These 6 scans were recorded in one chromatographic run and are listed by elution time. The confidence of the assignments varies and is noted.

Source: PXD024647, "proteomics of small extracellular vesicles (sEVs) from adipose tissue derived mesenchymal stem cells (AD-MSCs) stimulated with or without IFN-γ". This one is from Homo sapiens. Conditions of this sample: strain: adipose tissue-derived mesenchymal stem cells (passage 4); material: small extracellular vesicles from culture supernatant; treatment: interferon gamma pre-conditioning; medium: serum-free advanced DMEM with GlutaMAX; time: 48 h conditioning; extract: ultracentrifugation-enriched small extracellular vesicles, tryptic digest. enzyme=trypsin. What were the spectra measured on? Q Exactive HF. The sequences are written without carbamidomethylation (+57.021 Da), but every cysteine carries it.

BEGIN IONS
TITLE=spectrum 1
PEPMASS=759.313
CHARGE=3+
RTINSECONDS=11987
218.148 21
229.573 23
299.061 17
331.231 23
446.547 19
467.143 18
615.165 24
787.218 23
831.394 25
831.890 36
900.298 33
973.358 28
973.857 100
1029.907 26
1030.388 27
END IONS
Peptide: (fo)-ECCHGDLLECADDRADLAK
Confidence: tentative
Could also be: none
Peak identities: y15++ iso1 = 831.89, b7 = 900.30, b16++ = 973.36, b17++ = 1029.91, y15++ = 831.39, b4 = 615.17, y3 = 331.23, b6 = 787.22, y2 = 218.15

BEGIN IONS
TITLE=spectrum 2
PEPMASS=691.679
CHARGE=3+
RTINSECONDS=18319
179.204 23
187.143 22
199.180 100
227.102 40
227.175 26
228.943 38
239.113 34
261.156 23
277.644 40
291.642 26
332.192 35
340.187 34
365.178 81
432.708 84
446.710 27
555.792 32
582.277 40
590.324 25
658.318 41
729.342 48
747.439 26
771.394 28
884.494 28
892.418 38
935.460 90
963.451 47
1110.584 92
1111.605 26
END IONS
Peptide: (fo)-RHPYFYAPELLYYANK
Confidence: good
Could also be: none
Peak identities: int LL-CO = 199.18, y9 = 1110.58, b5++ = 365.18, b5 = 729.34, b7 = 963.45, y5 = 658.32, int PE = 227.10, b4 = 582.28, b6 = 892.42, y3 = 332.19, int PEL = 340.19, y9++ = 555.79, y6 = 771.39, y7 = 884.49, b6++ = 446.71, b4++ = 291.64, int LL = 227.18, y2 = 261.16

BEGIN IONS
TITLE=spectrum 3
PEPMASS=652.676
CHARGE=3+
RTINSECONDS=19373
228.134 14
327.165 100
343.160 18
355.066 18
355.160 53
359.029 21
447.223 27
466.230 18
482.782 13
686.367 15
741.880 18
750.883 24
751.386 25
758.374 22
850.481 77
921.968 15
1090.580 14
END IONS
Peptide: not identified

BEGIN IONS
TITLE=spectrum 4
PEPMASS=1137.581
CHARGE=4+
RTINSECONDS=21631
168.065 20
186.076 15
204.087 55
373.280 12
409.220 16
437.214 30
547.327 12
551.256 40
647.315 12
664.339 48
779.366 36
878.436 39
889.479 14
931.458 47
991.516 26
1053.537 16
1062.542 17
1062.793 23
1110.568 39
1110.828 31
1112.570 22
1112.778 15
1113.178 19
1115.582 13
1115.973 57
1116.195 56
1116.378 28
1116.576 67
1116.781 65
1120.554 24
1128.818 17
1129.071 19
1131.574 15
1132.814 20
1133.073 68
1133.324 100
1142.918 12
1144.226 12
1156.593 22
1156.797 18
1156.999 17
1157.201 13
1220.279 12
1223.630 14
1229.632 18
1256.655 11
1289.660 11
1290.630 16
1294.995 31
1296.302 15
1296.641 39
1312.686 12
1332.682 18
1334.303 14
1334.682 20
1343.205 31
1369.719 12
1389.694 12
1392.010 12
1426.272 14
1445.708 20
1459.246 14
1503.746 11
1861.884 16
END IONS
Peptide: no reliable match

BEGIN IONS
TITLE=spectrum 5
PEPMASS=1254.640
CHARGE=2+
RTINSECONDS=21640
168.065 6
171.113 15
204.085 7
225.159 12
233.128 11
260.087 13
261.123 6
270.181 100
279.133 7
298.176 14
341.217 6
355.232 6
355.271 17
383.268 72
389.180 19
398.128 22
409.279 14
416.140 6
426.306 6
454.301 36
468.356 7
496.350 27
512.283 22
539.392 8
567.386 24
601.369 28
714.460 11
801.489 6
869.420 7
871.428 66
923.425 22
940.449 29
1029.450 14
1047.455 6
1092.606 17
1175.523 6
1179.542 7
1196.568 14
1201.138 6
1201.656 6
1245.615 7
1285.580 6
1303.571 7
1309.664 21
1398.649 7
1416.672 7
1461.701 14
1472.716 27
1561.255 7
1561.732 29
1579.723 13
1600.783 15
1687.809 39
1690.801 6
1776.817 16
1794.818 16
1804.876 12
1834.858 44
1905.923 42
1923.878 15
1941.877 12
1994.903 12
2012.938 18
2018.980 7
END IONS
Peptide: GLVLIAFSQYLQQCP(ox)FDEHVK
Confidence: fair
Could also be: none
Peak identities: b3 = 270.18, b4 = 383.27, y12-H2O = 1561.73, b5 = 496.35, b6 = 567.39, y4 = 512.28, y16 = 2012.94, a4 = 355.27, b10 = 1092.61, y14-H2O = 1776.82, y14 = 1794.82, b2 = 171.11, y15-H2O = 1923.88, y8-H2O = 1029.45, y12 = 1579.72, y15 = 1941.88, y16-H2O = 1994.90, int P(ox)F-CO = 233.13, b7 = 714.46, a6 = 539.39, y7-H2O = 869.42, precursor-H2O++ = 1245.62, a5 = 468.36, y10 = 1303.57, y11-H2O = 1398.65, y11 = 1416.67, y10-H2O = 1285.58, y8 = 1047.46, int P(ox)F = 261.12, b8 = 801.49, y9 = 1175.52

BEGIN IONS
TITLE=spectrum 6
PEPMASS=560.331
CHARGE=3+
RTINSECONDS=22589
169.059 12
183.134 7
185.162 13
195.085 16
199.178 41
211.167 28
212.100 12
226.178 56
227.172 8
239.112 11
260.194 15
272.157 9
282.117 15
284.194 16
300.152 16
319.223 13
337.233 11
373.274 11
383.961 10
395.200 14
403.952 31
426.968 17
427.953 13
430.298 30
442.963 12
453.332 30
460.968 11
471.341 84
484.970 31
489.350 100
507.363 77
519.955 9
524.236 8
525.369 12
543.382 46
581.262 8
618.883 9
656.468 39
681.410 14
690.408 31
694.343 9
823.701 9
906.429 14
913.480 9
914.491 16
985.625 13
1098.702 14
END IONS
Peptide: (fo)-SALSGHLETVILGLLK
Confidence: fair
Could also be: S(fo)ALSGHLETVILGLLK (speculative)
Peak identities under the best match: y5 = 543.38, y6 = 656.47, y13++ = 690.41, y4 = 430.30, b3 = 300.15, int ILG = 284.19, int SGH = 282.12, y2 = 260.19, int LSGH = 395.20, y13-H2O++ = 681.41, y10 = 1098.70, b9-H2O = 906.43, y9 = 985.63, b2-H2O = 169.06, y3 = 373.27, a3 = 272.16, b7 = 694.34, b6 = 581.26